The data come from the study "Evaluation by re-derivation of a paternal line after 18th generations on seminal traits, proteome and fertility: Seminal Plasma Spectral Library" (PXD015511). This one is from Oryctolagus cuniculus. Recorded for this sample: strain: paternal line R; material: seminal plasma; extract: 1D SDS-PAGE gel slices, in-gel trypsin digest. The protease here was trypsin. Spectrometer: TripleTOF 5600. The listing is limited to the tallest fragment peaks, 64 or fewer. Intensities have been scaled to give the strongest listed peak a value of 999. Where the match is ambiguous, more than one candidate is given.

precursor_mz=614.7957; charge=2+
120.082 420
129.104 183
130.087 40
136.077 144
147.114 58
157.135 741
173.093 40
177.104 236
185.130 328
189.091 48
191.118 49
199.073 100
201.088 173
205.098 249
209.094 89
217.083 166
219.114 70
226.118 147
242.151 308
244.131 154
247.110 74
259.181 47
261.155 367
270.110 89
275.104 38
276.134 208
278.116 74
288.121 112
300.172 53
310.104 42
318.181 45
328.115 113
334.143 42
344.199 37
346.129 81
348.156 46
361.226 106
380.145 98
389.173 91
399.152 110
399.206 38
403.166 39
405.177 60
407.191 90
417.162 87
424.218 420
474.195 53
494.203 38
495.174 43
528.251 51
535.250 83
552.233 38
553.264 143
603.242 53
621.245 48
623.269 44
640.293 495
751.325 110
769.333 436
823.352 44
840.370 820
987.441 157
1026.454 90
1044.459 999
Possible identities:
* ALGFAESEYNK - secure
Modifications: none
Precursor mass error: -0.3 ppm
Source protein: Cystatin-C (CST3, O97862)
Position in protein: 54-64
Taxon: Oryctolagus cuniculus
Order not fixed by the main ion series: A1-L2
Interpreted peaks:
120.082 420 Imm-F
129.104 183 ?
130.087 40 y1-NH3
136.077 144 Imm-Y
147.114 58 y1
157.135 741 a2
173.093 40 AE-CO internal
177.104 236 GF-CO internal
185.130 328 b2
189.091 48 ?
191.118 49 FA-CO internal
199.073 100 ES-H2O internal
201.088 173 AE internal
205.098 249 GF internal
209.094 89 ?
217.083 166 ES internal
219.114 70 FA internal
226.118 147 ?
242.151 308 b3
244.131 154 y2-NH3
247.110 74 ?
259.181 47 ?
261.155 367 y2
270.110 89 AES-H2O internal
275.104 38 ?
276.134 208 GFA internal
278.116 74 YN internal
288.121 112 AES internal
300.172 53 ?
310.104 42 ?
318.181 45 LGF internal
328.115 113 ?
334.143 42 ?
344.199 37 ?
346.129 81 ?
348.156 46 FAE internal
361.226 106 ?
380.145 98 SEY internal
389.173 91 ?
399.152 110 ?
399.206 38 ?
403.166 39 ?
405.177 60 GFAE internal
407.191 90 y3-NH3
417.162 87 AESE internal
424.218 420 y3
474.195 53 ?
494.203 38 ?
495.174 43 ?
528.251 51 ?
535.250 83 y4-H2O
552.233 38 ?
553.264 143 y4
603.242 53 ?
621.245 48 ?
623.269 44 y5-NH3
640.293 495 y5
751.325 110 y6-H2O
769.333 436 y6
823.352 44 y7-NH3
840.370 820 y7
987.441 157 y8
1026.454 90 y9-H2O
1044.459 999 y9